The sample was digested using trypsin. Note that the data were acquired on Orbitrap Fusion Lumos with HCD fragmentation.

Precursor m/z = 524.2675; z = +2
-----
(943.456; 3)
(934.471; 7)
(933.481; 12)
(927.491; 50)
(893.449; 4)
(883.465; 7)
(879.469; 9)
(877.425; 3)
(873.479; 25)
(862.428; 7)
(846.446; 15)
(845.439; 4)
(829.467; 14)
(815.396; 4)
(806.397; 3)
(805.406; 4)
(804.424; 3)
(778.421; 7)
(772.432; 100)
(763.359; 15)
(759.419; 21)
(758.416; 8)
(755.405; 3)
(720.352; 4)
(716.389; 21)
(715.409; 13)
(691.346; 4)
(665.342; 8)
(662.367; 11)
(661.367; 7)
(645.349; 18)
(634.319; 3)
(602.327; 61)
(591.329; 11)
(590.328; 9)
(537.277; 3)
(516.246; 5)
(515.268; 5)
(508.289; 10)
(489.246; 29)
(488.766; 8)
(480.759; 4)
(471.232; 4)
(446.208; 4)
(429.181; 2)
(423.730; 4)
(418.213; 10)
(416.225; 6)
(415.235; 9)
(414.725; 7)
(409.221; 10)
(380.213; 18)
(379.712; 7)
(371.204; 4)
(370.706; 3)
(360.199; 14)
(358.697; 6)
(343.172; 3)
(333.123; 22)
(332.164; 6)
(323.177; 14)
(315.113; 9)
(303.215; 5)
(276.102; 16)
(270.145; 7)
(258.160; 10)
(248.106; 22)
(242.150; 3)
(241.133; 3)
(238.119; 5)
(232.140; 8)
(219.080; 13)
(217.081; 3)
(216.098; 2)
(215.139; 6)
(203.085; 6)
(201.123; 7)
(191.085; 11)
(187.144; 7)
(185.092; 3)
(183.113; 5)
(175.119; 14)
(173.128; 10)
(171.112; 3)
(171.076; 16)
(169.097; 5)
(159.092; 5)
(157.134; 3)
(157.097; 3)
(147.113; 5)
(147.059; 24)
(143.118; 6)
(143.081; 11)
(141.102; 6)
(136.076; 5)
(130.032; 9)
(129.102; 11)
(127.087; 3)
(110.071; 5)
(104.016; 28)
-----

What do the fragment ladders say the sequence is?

Neutral precursor mass: 1046.520 Da, from m/z 524.2675 at charge 2+.

Reading from the C-terminal end, the y series starts at water plus a proton (19.018):
y1 175.119: +156.101 = R
y2 232.140: +57.021 = G
y3 360.199: +128.059 = Q
y4 489.246: +129.047 = E
y5 602.327: +113.081 = L/I
y6 715.409: +113.082 = L/I
y7 772.432: +57.023 = G
y8 873.479: +101.047 = T
Last y ion to whole peptide (MH+): 174.05 = tentatively S + S

b series from the N-terminal end, starting value H+ (1.007):
b2 276.102: +275.095 = a gap (could be M(+15.99) + Q, in either order)
b3 333.123: +57.021 = G
b4 446.208: +113.085 = L/I

Reading, N- to C-terminus: <gap 174.05>TGLLEQGR (unresolved stretches are given as masses). I and L are not distinguished.

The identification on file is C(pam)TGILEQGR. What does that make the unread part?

174.05 Da is C(pam), whose residues add up to 174.046.
Its calculated mass is 1046.518 Da, and the precursor gives 1046.520.

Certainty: 90%
Ions assigned: y1 175.119, y2 232.140, y3 360.199, y4 489.246, y5 602.327, y6 715.409, y7 772.432, y8 873.479, b2 276.102, b3 333.123, b4 446.208, y3-17 343.172, y4-18 471.232, y7-17 755.405, b3-18 315.113, a1 147.059, a2 248.106, a4 418.213